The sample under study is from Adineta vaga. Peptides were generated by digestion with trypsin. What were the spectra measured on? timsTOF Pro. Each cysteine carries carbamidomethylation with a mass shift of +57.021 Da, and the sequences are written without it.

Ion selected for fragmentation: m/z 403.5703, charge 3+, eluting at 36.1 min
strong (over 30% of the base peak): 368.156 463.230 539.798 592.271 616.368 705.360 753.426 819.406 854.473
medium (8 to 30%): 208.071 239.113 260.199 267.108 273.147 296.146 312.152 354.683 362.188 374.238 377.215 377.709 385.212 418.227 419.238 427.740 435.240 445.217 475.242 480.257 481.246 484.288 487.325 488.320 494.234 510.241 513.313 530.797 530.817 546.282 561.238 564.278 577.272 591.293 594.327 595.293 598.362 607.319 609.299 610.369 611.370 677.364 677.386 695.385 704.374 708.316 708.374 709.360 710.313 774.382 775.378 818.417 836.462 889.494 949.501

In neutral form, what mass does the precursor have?
1207.689 Da [(m/z − 1.00728) × 3].

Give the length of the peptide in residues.
A total of 10 residues.

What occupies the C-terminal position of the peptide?
Lysine [K].

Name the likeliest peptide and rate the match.
IQLTHEINLK
ID confidence: almost certain

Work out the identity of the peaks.
616.368 = y5, 854.473 = y7, 539.798 = y9-NH3^2, 368.156 = internal THE, 705.360 = b6-NH3, 753.426 = y6, 494.234 = internal HEIN, 377.215 = y6^2, 374.238 = y3, 487.325 = y4, 949.501 = b8, 598.362 = y5-H2O, 484.288 = y8^2, 427.740 = y7^2, 480.257 = internal QLTH, 836.462 = y7-H2O, 260.199 = y2, 704.374 = b6-H2O

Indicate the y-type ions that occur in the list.
y2, y3, y4, y5, y6, y7 and y8.

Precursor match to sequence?
The error is -2.8 ppm relative to the theoretical m/z of 403.5714.

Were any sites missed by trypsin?
None were missed.

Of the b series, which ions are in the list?
b8.